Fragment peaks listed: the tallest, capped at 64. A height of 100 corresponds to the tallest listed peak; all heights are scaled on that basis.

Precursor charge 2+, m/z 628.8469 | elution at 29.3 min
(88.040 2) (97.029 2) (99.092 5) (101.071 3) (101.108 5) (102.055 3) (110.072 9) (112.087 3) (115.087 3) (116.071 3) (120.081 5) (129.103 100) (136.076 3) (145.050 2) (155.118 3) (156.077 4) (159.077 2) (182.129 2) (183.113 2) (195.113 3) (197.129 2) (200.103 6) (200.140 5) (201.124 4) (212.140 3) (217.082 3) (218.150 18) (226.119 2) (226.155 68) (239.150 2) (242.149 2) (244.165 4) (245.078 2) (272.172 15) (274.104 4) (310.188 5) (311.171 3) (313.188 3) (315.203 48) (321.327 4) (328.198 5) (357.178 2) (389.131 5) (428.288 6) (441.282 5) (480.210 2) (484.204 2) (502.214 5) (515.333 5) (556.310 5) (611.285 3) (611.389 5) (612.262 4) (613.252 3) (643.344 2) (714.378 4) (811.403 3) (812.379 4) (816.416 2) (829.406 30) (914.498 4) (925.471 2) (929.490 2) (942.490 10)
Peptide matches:
#1 KAQLDSADIPKA | confident
PTMs: none | Formula: C54H93N15O19 | Monoisotopic mass: 1255.6772 Da | Precursor mass error: +1.6 ppm | Explained intensity: 40% | Taxon: Homo sapiens | Order not shown by the fragments: K1-A2, K11-A12
Ions assigned:
m/z 218.150: y2
m/z 315.203: y3
m/z 428.288: y4
m/z 816.416: y8
m/z 929.490: y9
m/z 200.140: b2
m/z 328.198: b3
m/z 441.282: b4
m/z 556.310: b5
m/z 643.344: b6
m/z 714.378: b7
m/z 829.406: b8
m/z 942.490: b9
m/z 201.124: y2-NH3
m/z 182.129: b2-H2O
m/z 183.113: b2-NH3
m/z 310.188: b3-H2O
m/z 311.171: b3-NH3
m/z 811.403: b8-H2O
m/z 812.379: b8-NH3
m/z 925.471: b9-NH3
m/z 101.108: a1
m/z 914.498: a9
m/z 274.104: internal DSA
m/z 313.188: internal AQL
m/z 357.178: internal QLD
m/z 389.131: internal DSAD
m/z 88.040: immonium D
m/z 101.071: immonium Q

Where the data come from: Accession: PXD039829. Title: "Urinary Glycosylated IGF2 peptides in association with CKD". Sample origin: Homo sapiens. Experimental condition: material: urine; method: CE-MS/MS, Orbitrap Velos, positive mode, HCD. No protease was used to prepare these peptides.